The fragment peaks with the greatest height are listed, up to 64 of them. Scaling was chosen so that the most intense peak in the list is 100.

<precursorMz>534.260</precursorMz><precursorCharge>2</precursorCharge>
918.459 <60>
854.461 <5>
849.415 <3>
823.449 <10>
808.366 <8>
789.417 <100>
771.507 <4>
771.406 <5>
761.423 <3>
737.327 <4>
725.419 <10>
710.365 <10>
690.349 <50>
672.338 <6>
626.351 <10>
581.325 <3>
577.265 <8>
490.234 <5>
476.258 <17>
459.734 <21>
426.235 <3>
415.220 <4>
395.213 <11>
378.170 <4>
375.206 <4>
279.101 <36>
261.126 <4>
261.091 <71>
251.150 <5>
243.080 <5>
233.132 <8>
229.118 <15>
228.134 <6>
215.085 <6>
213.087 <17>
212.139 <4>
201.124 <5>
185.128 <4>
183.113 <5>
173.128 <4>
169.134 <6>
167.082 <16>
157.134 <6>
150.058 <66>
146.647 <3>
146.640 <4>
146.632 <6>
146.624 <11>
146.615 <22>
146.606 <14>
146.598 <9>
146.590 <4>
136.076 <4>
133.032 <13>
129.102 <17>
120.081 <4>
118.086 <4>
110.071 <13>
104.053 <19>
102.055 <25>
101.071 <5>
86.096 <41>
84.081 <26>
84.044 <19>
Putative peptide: KM[Oxidation]VDSLVEM
Estimated confidence: confident, 99%
Elemental formula: C44H78N10O16S2; Explained intensity: 70%; Backbone bonds with an ion: 6 of 8; Source protein: Nck-associated protein 1 (NCKAP1, Q9Y2A7); Location: 524-532; Order not fixed by the main ion series: K1-V3
Fragment annotation: 84.044 (imm E-H2O), 84.081 (imm K-NH3), 86.096 (imm L/I), 102.055 (imm E), 104.053 (imm M), 150.058 (y1), 173.128 (internal SL-CO), 183.113 (internal SL-H2O), 201.124 (internal SL), 212.139 (b2-CH4SO), 229.118 (internal VE), 261.091 (y2-H2O), 279.101 (y2), 375.206 (b3), 378.170 (y3), 395.213 (b7 2+), 415.220 (internal VDSL), 426.235 (b4-CH4SO), 459.734 (b8 2+), 490.234 (b4), 577.265 (b5), 626.351 (b6-CH4SO), 672.338 (b6-H2O), 690.349 (b6), 725.419 (b7-CH4SO), 761.423 (a7), 771.406 (b7-H2O), 789.417 (b7), 854.461 (b8-CH4SO), 918.459 (b8)

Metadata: Sample from Homo sapiens. Undigested sample; no protease applied. Instrument = Orbitrap Fusion; fragmentation = HCD.